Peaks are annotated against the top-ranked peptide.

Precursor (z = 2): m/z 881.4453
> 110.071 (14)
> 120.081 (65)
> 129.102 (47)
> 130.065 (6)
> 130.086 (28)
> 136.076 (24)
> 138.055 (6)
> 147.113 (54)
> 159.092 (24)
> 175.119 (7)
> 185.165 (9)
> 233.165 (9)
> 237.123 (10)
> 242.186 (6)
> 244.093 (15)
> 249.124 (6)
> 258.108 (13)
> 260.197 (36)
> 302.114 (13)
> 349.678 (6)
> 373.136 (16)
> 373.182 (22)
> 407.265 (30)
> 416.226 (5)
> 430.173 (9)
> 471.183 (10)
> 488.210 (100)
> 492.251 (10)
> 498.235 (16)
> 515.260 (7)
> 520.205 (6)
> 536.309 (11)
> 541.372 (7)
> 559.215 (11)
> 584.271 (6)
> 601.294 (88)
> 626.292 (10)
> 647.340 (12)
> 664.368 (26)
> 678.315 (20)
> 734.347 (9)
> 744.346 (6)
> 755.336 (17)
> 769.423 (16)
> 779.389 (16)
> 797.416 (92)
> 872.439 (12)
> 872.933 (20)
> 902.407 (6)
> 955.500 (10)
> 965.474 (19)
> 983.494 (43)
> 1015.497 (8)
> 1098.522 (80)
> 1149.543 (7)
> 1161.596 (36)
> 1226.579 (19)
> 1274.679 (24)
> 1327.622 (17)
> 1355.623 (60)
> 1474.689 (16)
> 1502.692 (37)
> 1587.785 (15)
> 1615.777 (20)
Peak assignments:
y1 147.113
y2 260.197
y3 407.265
y4 536.309
y5 664.368
y6 779.389
y7 965.474
y9 1161.596
y10 1274.679
b3 373.182
b4 488.210
b5 601.294
b7 797.416
b8 983.494
b8++ 492.251
b9 1098.522
b10 1226.579
b11 1355.623
b11++ 678.315
b12 1502.692
b13 1615.777
y1-H2O 129.102
y1-NH3 130.086
y2-H2O 242.186
y5-NH3 647.340
b4-NH3 471.183
b5-NH3 584.271
a7 769.423
a8 955.500
a11 1327.622
a12 1474.689
a13 1587.785
precursor-H2O++ 872.439
precursor-NH3++ 872.933
DQ internal 244.093
QE internal 258.108
WD internal 302.114
DQE internal 373.136
WDQ internal 430.173
PVWD internal 498.235
DQEF internal 520.205
WDQE internal 559.215
PVWDQ internal 626.292
PVWDQE internal 755.336
imm(F) 120.081
imm(W) 159.092
Rank 1: RTDDIPVWDQEFLK
Estimated confidence: high, 99%
Theoretical neutral mass: 1760.8733 Da
Error: +1.5 ppm
Intensity explained: 89%
Cleavages seen: 10 of 13

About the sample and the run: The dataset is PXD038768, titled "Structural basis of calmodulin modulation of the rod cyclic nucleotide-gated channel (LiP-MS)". The sample originates from Bos taurus. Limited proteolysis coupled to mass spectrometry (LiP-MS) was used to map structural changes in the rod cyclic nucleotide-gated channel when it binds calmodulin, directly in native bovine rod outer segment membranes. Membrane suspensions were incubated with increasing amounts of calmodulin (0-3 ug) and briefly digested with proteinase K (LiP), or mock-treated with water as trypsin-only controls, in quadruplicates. Sample conditions: material: rod outer segment membranes. Protease: trypsin. MS2 spectra: HCD, acquired on Orbitrap Exploris 480.